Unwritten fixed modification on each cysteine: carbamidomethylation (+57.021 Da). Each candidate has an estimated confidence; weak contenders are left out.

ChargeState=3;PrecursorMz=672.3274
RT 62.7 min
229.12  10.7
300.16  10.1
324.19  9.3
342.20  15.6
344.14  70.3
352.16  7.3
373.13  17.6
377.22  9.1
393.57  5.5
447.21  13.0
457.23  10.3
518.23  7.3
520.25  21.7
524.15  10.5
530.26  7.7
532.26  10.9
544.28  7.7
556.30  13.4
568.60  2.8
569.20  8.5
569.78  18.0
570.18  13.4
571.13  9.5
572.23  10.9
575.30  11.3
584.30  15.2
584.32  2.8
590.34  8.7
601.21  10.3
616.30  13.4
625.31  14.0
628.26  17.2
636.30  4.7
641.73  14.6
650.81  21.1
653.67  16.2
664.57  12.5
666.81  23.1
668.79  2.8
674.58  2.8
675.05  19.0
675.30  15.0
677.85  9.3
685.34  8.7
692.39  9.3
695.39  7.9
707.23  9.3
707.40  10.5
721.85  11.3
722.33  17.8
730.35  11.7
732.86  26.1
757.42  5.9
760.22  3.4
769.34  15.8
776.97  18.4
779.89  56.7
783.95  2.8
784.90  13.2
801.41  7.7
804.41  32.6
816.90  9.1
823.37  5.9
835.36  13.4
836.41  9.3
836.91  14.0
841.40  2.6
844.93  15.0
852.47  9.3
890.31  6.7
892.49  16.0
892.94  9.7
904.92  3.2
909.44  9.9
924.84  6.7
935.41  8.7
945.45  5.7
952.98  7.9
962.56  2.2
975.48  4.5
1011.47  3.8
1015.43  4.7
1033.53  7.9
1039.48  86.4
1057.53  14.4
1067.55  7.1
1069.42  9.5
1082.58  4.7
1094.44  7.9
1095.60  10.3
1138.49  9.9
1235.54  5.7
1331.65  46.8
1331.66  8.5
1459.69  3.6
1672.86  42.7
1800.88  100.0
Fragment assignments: 1039.48 y8+ | 520.25 y8++ | 584.30 y9++ | 1459.69 y11+ | 730.35 y11++ | 779.89 y12++ | 836.41 y13++ | 1800.88 y14+ | 344.14 b3+ | 457.23 b4+ | 556.30 b5+ | 685.34 b6+ | 518.23 internal PEYQ | 836.91 y13++ M+1
Call: DVEIVEYKPEYQEAFR
Confidence in the match: fairly confident
PTMs: none
Calculated monoisotopic mass: 2013.9684 Da
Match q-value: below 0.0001
Protein match: Transcriptional regulator, MarR family with acetyltransferase activity (SAMN05444388_10775, A0A1M5QMD6)

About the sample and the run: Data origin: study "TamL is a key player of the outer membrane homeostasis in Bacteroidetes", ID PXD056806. The sample was prepared from Flavobacterium johnsoniae. Sample details: medium: CYE medium. Digested with trypsin. Run on timsTOF Pro.